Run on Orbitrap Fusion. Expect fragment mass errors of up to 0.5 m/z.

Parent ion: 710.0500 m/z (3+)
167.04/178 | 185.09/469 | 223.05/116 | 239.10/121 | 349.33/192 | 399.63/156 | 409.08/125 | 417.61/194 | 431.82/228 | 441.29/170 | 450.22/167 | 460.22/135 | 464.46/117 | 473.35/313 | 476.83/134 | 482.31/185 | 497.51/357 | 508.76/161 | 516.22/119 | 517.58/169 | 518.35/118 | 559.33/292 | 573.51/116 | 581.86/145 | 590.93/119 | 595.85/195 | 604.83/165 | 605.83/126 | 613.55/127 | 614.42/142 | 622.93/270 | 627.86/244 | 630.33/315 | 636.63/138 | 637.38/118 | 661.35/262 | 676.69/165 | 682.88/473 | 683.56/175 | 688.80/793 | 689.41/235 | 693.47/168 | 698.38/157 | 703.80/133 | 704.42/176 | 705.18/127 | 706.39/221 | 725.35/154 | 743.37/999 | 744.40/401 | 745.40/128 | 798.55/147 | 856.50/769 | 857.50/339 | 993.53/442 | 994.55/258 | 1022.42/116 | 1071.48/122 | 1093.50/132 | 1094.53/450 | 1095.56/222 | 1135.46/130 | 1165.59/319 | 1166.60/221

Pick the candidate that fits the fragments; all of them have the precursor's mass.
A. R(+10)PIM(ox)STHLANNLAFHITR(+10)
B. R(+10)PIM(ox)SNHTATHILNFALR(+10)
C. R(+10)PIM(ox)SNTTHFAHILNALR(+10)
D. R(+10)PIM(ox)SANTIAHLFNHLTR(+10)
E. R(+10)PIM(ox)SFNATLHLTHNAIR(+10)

B, that is, R(+10)PIM(ox)SNHTATHILNFALR(+10).

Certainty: firm
Assigned peaks: 167.04: y(1)-H2O, 185.09: y(1), 431.82: b(7)²⁺, 482.31: b(8)²⁺, 497.51: y(8)²⁺, 508.76: b(9)-H2O²⁺, 516.22: y(4), 517.58: b(9)²⁺, 559.33: b(10)-H2O²⁺, 627.86: b(11)-H2O²⁺, 630.33: y(5), 636.63: b(11)²⁺, 693.47: b(12)²⁺ or y(12)-H2O²⁺, 725.35: b(6), 743.37: y(6), 744.40: y(6) 13C, 856.50: y(7), 857.50: y(7) 13C, 993.53: y(8), 994.55: y(8) 13C, 1094.53: y(9), 1095.56: y(9) 13C, 1135.46: b(10), 1165.59: y(10), 1166.60: y(10) 13C